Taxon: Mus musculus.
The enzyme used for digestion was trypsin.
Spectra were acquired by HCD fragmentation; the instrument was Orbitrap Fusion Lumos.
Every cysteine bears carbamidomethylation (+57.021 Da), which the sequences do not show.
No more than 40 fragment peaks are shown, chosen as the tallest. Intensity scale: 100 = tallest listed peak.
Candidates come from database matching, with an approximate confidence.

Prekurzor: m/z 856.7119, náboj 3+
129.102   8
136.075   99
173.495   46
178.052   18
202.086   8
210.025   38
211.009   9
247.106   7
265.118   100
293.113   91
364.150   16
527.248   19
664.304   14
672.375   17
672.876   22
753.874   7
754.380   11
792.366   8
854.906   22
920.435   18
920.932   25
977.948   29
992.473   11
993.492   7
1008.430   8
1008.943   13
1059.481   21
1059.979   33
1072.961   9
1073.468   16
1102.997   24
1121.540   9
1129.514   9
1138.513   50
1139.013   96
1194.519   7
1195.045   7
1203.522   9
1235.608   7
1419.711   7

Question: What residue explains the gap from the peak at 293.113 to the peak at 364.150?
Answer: For a gap of 71.037, the match is alanine (A), with residue mass 71.037.

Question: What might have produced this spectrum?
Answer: YEASYDMSDSGKLESLQHHEEL (99%)

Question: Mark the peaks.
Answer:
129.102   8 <unassigned>
136.075   99 <imm Y>
173.495   46 <unassigned>
178.052   18 <unassigned>
202.086   8 <unassigned>
210.025   38 <unassigned>
211.009   9 <unassigned>
247.106   7 <unassigned>
265.118   100 <a2>
293.113   91 <b2>
364.150   16 <b3>
527.248   19 <y4>
664.304   14 <y5>
672.375   17 <unassigned>
672.876   22 <unassigned>
753.874   7 <y13++>
754.380   11 <y13++ iso1>
792.366   8 <y6>
854.906   22 <y15++>
920.435   18 <y16++>
920.932   25 <y16++ iso1>
977.948   29 <y17++>
992.473   11 <y8>
993.492   7 <unassigned>
1008.430   8 <unassigned>
1008.943   13 <unassigned>
1059.481   21 <y18++>
1059.979   33 <y18++ iso1>
1072.961   9 <unassigned>
1073.468   16 <unassigned>
1102.997   24 <y19++>
1121.540   9 <y9>
1129.514   9 <y20-H2O++>
1138.513   50 <y20++>
1139.013   96 <y20++ iso1>
1194.519   7 <y21-NH3++>
1195.045   7 <unassigned>
1203.522   9 <unassigned>
1235.608   7 <unassigned>
1419.711   7 <y12>

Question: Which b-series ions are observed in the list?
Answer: b2 and b3.

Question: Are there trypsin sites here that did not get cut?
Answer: Cleavage did not occur after K12; the total is 1.